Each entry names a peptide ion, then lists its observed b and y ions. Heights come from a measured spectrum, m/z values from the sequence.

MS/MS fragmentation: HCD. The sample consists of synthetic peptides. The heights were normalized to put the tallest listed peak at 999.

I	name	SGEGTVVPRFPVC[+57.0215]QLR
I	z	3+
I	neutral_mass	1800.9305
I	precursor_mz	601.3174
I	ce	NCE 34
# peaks
m/z 145.061, relInt 186, ann b(2)
m/z 175.119, relInt 124, ann y(1)
m/z 274.103, relInt 72, ann b(3)
m/z 288.203, relInt 17, ann y(2)
m/z 331.125, relInt 19, ann b(4)
m/z 386.710, relInt 10, ann y(6)(2+)
m/z 416.262, relInt 12, ann y(3)
m/z 432.173, relInt 13, ann b(5)
m/z 531.241, relInt 7, ann b(6)
m/z 538.295, relInt 20, ann y(8)(2+)
m/z 576.292, relInt 40, ann y(4)
m/z 586.821, relInt 741, ann y(9)(2+)
m/z 636.356, relInt 556, ann y(10)(2+)
m/z 675.361, relInt 18, ann y(5)
m/z 685.890, relInt 621, ann y(11)(2+)
m/z 736.414, relInt 286, ann y(12)(2+)
m/z 764.924, relInt 999, ann y(13)(2+)
m/z 772.413, relInt 82, ann y(6)
m/z 829.446, relInt 184, ann y(14)(2+)
m/z 857.956, relInt 104, ann y(15)(2+)
m/z 919.482, relInt 61, ann y(7)
m/z 1172.636, relInt 8, ann y(9)
//

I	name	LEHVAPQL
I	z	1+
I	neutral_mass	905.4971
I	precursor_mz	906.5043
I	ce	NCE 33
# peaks
m/z 132.102, relInt 7, ann y(1)
m/z 243.134, relInt 38, ann b(2)
m/z 260.160, relInt 33, ann y(2)
m/z 357.213, relInt 265, ann y(3)
m/z 380.193, relInt 999, ann b(3)
m/z 428.250, relInt 163, ann y(4)
m/z 479.261, relInt 529, ann b(4)
m/z 550.298, relInt 656, ann b(5)
m/z 647.351, relInt 21, ann b(6)
m/z 664.378, relInt 68, ann y(6)
m/z 775.410, relInt 30, ann b(7)
m/z 793.420, relInt 18, ann y(7)
//

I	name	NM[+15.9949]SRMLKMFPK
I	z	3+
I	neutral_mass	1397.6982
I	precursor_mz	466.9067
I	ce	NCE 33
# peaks
m/z 147.113, relInt 356, ann y(1)
m/z 244.166, relInt 999, ann y(2)
m/z 253.113, relInt 51, ann b(4)(2+)
m/z 261.641, relInt 41, ann y(4)(2+)
m/z 262.086, relInt 112, ann b(2)
m/z 325.688, relInt 37, ann y(5)(2+)
m/z 391.234, relInt 274, ann y(3)
m/z 439.223, relInt 111, ann b(7)(2+)
m/z 504.743, relInt 49, ann b(8)(2+)
m/z 505.219, relInt 42, ann b(4)
m/z 522.274, relInt 378, ann y(4)
m/z 525.801, relInt 52, ann y(8)(2+)
m/z 569.317, relInt 607, ann y(9)(2+)
m/z 578.277, relInt 84, ann b(9)(2+)
m/z 626.804, relInt 25, ann b(10)(2+)
m/z 636.259, relInt 71, ann b(5)
m/z 642.835, relInt 237, ann y(10)(2+)
m/z 650.369, relInt 176, ann y(5)
m/z 749.343, relInt 135, ann b(6)
m/z 877.438, relInt 38, ann b(7)
//

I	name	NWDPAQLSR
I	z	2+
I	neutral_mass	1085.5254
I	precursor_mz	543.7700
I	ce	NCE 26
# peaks
m/z 175.119, relInt 14, ann y(1)
m/z 262.151, relInt 32, ann y(2)
m/z 301.130, relInt 347, ann b(2)
m/z 336.195, relInt 115, ann y(6)(2+)
m/z 375.235, relInt 33, ann y(3)
m/z 393.709, relInt 22, ann y(7)(2+)
m/z 416.156, relInt 173, ann b(3)
m/z 486.749, relInt 23, ann y(8)(2+)
m/z 503.294, relInt 25, ann y(4)
m/z 513.209, relInt 4, ann b(4)
m/z 574.331, relInt 33, ann y(5)
m/z 671.383, relInt 999, ann y(6)
m/z 712.305, relInt 3, ann b(6)
m/z 786.410, relInt 687, ann y(7)
m/z 825.389, relInt 7, ann b(7)
m/z 972.490, relInt 9, ann y(8)
//